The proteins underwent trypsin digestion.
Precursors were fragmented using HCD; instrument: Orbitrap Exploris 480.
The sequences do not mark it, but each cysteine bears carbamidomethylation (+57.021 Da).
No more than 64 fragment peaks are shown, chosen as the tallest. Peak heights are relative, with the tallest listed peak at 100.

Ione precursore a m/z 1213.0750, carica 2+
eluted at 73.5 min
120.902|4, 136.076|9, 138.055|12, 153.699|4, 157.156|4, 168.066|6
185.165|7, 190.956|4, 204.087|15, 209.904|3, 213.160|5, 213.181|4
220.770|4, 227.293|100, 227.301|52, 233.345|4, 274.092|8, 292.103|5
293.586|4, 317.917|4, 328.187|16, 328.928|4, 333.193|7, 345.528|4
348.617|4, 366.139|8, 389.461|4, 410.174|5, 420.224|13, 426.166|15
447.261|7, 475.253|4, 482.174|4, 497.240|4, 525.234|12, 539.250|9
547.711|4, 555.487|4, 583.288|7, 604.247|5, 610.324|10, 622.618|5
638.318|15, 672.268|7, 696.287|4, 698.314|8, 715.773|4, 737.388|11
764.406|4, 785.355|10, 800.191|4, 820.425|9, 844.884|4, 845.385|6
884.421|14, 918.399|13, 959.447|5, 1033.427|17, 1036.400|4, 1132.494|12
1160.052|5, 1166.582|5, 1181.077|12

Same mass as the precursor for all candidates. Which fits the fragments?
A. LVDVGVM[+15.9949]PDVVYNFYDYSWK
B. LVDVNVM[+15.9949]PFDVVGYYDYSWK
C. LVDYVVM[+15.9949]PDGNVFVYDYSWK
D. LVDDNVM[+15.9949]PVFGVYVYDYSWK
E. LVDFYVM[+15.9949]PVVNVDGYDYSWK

E
b and y ion matches: 6 for A, 6 for B, 6 for C, 6 for D and 14 for E.

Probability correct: 99%
Peaks accounted for: 333.193 is y2, 420.224 is y3, 583.288 is y4, 698.314 is y5, 918.399 is y7, 1033.427 is y8, 1132.494 is y9, 844.884 is y14++, 213.160 is b2, 328.187 is b3, 475.253 is b4, 638.318 is b5, 737.388 is b6, 884.421 is b7, 820.425 is b7-CH4SO, 185.165 is a2, 447.261 is a4, 610.324 is a5, 1181.077 is prec-CH4SO++, 410.174 is internal YVM[+15.9949], 426.166 is internal DFY, 525.234 is internal VDFY, 136.076 is imm. Y, 845.385 is y14++ M+1